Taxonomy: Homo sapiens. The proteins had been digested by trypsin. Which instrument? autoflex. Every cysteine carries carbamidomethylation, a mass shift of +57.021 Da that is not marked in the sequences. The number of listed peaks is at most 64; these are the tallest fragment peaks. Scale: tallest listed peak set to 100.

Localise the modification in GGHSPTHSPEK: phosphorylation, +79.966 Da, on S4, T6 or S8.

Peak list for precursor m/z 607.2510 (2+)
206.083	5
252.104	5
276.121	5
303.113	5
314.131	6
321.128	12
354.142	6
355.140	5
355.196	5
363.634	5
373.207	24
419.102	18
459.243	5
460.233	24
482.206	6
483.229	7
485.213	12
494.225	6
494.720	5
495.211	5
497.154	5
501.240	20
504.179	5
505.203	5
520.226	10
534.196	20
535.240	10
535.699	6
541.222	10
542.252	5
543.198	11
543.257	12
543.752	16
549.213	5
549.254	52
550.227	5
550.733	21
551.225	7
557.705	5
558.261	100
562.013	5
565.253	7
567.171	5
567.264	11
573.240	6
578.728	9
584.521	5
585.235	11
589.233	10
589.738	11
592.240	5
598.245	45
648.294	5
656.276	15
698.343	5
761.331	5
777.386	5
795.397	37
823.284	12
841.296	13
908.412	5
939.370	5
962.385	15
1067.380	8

It is S4, and not T6, that fits b4 at 419.102, y6 at 698.343 and y7 at 795.397. Judged by b4 at 419.102, y4 at 460.233 and y7 at 795.397, the fit is to S4 and not to S8. The modification is located at S4, i.e. GGHS[Phospho]PTHSPEK.

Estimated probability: 0.99
Peaks accounted for: 373.207 = y3 +PEK; 460.233 = y4 +S; 698.343 = y6 +TH; 795.397 = y7 +P; 962.385 = y8 +S[Phospho]; 550.227 = y9++ +H; 578.728 = y10++ +G; 252.104 = b3 +GGH; 419.102 = b4 +S[Phospho]; 841.296 = b8; 1067.380 = b10 +PE; 534.196 = b10++; 355.196 = y3-H2O; 777.386 = y7-H2O; 501.240 = y9-H3PO4++; 541.222 = y9-H2O++; 321.128 = b4-H3PO4; 656.276 = b7-H3PO4; 823.284 = b8-H2O; 485.213 = b10-H3PO4++; 558.261 = precursor-H3PO4++; 598.245 = precursor-H2O++; 314.131 = internal SPE